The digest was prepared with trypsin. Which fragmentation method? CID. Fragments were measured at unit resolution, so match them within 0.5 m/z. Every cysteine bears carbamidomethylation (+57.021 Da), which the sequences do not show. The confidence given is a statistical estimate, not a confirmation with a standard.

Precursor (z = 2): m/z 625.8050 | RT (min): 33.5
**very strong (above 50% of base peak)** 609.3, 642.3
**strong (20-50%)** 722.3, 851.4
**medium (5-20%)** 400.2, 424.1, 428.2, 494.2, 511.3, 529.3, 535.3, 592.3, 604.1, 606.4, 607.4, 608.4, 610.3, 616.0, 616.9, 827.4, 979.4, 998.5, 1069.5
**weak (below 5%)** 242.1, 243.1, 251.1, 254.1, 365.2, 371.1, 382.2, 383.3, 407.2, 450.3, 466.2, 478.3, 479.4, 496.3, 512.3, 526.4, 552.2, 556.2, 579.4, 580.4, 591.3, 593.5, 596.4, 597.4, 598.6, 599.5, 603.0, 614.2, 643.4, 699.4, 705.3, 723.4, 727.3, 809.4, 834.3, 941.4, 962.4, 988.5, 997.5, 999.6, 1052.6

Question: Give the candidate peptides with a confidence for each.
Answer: GTIQELGQNQY
Conf.: secure, 99%

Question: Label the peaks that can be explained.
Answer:
254.1 → b3-H2O
382.2 → b4-H2O
383.3 → b4-NH3
400.2 → b4
407.2 → y3-NH3
424.1 → y3
511.3 → b5-H2O
529.3 → b5
535.3 → y4-NH3
552.2 → y4
592.3 → y5-NH3
593.5 → y5-NH3 iso1
609.3 → y5
610.3 → y5 iso1
642.3 → b6
643.4 → b6 iso1
699.4 → b7
705.3 → y6-NH3
722.3 → y6
723.4 → y6 iso1
809.4 → b8-H2O
827.4 → b8
834.3 → y7-NH3
851.4 → y7
941.4 → b9
962.4 → y8-NH3
979.4 → y8
1069.5 → b10

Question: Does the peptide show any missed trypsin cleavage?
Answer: No missed sites.

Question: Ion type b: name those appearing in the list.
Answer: b4, b5, b6, b7, b8, b9 and b10.

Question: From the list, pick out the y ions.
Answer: y3, y4, y5, y6, y7 and y8.

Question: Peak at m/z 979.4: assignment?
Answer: The signal at m/z 979.4 is annotated y8: the last 8 residues (QELGQNQY), charge 1+.